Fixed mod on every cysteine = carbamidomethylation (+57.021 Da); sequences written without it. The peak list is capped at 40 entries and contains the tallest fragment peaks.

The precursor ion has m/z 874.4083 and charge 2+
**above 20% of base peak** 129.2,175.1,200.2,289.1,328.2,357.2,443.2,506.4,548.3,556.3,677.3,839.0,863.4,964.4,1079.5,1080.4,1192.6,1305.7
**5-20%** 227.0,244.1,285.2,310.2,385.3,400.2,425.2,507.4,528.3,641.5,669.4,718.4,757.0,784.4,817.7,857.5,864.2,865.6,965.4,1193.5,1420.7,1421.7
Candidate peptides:
* AKQDLLDTGEEGSDNR - high, 99%
Calculated mass: 1746.8020 Da
Bonds covered: 12 of 15
Stretches of unproven order: G9-E10, G12-D14
Peak annotations: y1 175.1, y2 289.1, y5 548.3, y6 677.3, y8 863.4, y9 964.4, y10 1079.5, y11 1192.6, y12 1305.7, y13 1420.7, y15^2 839.0, b2 200.2, b3 328.2, b4 443.2, b5 556.3, b6 669.4, b7 784.4, b3-H2O 310.2, b4-H2O 425.2, a5 528.3, a8 857.5, parent-H2O^2 865.6, y8+i 864.2, y9+i 965.4, y10+i 1080.4, y11+i 1193.5, y13+i 1421.7

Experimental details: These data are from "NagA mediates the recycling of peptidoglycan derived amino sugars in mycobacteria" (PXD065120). Sample source (organism): Mycolicibacterium smegmatis. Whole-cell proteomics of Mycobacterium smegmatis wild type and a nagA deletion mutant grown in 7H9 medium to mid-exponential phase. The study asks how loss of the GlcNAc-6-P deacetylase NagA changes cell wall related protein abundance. The sample: material: whole cells; medium: Middlebrook 7H9; time: mid-exponential phase (OD600 0.8); genotype: nagA deletion mutant. Proteins were digested with trypsin. Instrument: Orbitrap Fusion. Fragment m/z values are accurate only to about 0.5.